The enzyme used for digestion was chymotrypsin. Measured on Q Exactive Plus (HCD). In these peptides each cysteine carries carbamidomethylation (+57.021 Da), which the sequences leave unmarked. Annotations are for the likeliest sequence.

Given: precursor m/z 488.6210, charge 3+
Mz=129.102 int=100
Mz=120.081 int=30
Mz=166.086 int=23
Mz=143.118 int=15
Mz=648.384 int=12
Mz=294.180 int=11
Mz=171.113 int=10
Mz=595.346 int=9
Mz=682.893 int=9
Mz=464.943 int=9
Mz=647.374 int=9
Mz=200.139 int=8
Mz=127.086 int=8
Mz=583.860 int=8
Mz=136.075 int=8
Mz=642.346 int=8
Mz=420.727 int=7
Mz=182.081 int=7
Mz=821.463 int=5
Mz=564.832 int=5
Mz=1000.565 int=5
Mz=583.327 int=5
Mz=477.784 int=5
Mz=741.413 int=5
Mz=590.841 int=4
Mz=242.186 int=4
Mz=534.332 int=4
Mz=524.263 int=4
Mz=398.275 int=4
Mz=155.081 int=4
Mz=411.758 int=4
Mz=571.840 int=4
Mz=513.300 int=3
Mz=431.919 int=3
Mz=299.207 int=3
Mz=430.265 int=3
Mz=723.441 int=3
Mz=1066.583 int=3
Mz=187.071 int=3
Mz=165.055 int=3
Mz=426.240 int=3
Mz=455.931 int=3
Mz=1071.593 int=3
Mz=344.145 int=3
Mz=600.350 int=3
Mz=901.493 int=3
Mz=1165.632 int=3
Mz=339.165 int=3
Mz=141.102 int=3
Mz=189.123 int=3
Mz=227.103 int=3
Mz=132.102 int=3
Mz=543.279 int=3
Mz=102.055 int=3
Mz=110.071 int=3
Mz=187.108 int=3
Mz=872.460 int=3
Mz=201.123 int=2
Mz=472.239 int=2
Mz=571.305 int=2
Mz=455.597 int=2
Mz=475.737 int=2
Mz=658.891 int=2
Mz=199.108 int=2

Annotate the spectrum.
102.055 [imm(E)] | 120.081 [imm(F)] | 141.102 [b3-H2O++] | 143.118 [a2] | 166.086 [y1] | 171.113 [b2] | 294.180 [y2] | 299.207 [b3] | 344.145 [int VDE] | 398.275 [b4] | 411.758 [y7++] | 430.265 [int KSTI] | 431.919 [y11+++] | 455.597 [y12+++] | 455.931 [y12+++ M+1] | 472.239 [int KVDE] | 513.300 [b5] | 583.327 [y10++] | 595.346 [y5] | 642.346 [b6] | 647.374 [y11++] | 682.893 [y12++] | 723.441 [y6] | 741.413 [b7] | 1066.583 [y9]

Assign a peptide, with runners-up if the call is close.
- VAKVDEVKSTIKF (0.99)